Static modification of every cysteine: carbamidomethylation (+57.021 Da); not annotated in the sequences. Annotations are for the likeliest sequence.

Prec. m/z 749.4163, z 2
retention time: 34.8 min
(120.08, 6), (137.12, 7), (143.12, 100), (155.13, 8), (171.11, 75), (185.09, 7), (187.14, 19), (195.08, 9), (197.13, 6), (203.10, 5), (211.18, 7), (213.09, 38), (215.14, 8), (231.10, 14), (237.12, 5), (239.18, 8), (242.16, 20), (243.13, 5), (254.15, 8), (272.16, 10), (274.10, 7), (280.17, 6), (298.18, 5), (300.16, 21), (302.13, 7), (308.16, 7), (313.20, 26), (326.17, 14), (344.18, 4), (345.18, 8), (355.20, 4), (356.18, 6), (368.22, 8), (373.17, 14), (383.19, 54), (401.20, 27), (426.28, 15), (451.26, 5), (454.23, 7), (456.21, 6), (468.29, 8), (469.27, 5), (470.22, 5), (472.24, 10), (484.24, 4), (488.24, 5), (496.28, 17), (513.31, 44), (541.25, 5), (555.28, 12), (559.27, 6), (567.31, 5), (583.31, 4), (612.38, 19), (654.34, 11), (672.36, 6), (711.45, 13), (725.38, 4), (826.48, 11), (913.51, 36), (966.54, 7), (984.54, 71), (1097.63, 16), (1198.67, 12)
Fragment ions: 155.13 -> y(1), 242.16 -> y(2), 313.20 -> y(3), 426.28 -> y(4), 513.31 -> y(5), 612.38 -> y(6), 711.45 -> y(7), 826.48 -> y(8), 913.51 -> y(9), 984.54 -> y(10), 1097.63 -> y(11), 1198.67 -> y(12), 171.11 -> b(2), 300.16 -> b(3), 401.20 -> b(4), 672.36 -> b(7), 137.12 -> y(1)-18, 966.54 -> y(10)-18, 383.19 -> b(4)-18, 496.28 -> b(5)-18, 567.31 -> b(6)-18, 654.34 -> b(7)-18, 143.12 -> a(2), 272.16 -> a(3), 187.14 -> int. TI-28, 197.13 -> int. TI-18, 203.10 -> int. ET-28, 213.09 -> int. ET-18, 215.14 -> int. TI, 231.10 -> int. ET, 243.13 -> int. LE, 274.10 -> int. ASD, 302.13 -> int. SDV, 326.17 -> int. LET-18, 344.18 -> int. LET, 373.17 -> int. ASDV
Suggested sequence: GLETIASDVVSLASK[Label:13C(6)15N(2)]
Est. probability: 99%
Other possibilities: none close
Modified residues: a heavy SILAC label on K15
Calculated mass: 1496.8177 Da
Precursor error: +0.2 ppm
Intensity explained: 81%
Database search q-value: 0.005
Protein's organism: Mus musculus
Precursor neutral mass: 1496.818 Da
Order not fixed by the main ion series: G1-L2

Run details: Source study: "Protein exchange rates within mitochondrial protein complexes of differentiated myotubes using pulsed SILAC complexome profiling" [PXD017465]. Species: Mus musculus. Sample details: strain: C2C12; material: differentiated myotubes, mitochondrial fraction; treatment: pulsed SILAC heavy arginine and lysine; time: 6 hours labelling. Proteolytic enzyme: trypsin. Spectra were acquired by HCD fragmentation; the instrument was Q Exactive.